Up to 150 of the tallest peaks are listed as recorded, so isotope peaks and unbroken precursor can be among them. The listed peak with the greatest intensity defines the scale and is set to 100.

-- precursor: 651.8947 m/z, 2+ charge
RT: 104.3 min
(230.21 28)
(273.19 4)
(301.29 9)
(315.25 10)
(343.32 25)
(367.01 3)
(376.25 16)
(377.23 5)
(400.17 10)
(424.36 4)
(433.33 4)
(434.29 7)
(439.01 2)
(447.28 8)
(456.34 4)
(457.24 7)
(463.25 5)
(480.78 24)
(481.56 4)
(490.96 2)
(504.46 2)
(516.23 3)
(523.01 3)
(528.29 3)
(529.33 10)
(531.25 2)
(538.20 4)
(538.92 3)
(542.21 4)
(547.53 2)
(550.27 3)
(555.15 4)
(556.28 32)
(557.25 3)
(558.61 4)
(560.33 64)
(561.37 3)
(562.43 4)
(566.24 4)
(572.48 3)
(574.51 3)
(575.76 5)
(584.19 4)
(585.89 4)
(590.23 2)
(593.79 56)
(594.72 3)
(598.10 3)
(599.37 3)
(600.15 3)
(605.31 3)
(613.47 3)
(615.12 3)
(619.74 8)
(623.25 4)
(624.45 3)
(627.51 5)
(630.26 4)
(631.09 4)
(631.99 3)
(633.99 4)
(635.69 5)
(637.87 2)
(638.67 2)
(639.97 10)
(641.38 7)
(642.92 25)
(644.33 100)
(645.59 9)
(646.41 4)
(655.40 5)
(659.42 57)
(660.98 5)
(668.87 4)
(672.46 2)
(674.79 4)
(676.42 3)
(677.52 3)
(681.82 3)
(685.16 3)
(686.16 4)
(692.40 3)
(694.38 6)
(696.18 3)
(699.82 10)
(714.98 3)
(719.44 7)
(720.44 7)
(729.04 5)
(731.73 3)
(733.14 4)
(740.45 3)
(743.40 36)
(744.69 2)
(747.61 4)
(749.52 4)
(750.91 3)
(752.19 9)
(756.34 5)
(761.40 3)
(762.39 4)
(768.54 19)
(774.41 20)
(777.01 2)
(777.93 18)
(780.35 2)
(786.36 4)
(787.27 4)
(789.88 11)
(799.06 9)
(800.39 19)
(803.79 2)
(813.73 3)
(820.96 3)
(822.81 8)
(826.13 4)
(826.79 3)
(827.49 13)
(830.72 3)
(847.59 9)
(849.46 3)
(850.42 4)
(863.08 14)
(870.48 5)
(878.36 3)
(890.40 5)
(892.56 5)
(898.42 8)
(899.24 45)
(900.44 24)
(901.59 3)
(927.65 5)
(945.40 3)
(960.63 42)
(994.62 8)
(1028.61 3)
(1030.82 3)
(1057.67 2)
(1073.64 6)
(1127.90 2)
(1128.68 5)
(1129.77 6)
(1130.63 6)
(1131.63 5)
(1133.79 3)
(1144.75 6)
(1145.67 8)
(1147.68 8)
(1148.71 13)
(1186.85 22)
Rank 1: [TMT6plex]-IWDVPSK[TMT6plex]
Estimated confidence: 99%
Next best: n/a
Mods: a TMT 6/10/11-plex tag on the N-terminus and a TMT 6/10/11-plex tag on K7
Elemental formula: C56[13C]8H101N11[15N]2O15
Monoisotopic mass: 1301.7749 Da
Precursor error: -0.1 ppm
Explained intensity: 35%
Bond coverage: 6 of 6
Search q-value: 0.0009
Protein's organism: Paratrimastix pyriformis
Order not fixed by the main ion series: none
Peak annotations:
315.25 → a1
343.32 → b1
376.25 → y1
377.23 → y1+i
463.25 → y2
480.78 → y6^2
529.33 → b2
560.33 → y3
561.37 → y3+i
641.38 → y4-H2O
642.92 → precursor-H2O^2
644.33 → b3
659.42 → y4
743.40 → b4
774.41 → y5
960.63 → y6

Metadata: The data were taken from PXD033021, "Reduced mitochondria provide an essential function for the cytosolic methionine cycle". Sample from Paratrimastix pyriformis. The sample: material: cells; tmt channels: differential centrifugation subcellular fractions (LOPIT). The protease used was trypsin. Mass spectrometer Orbitrap Fusion, fragmentation CID. Fragments were measured at unit resolution, so match them within 0.5 m/z.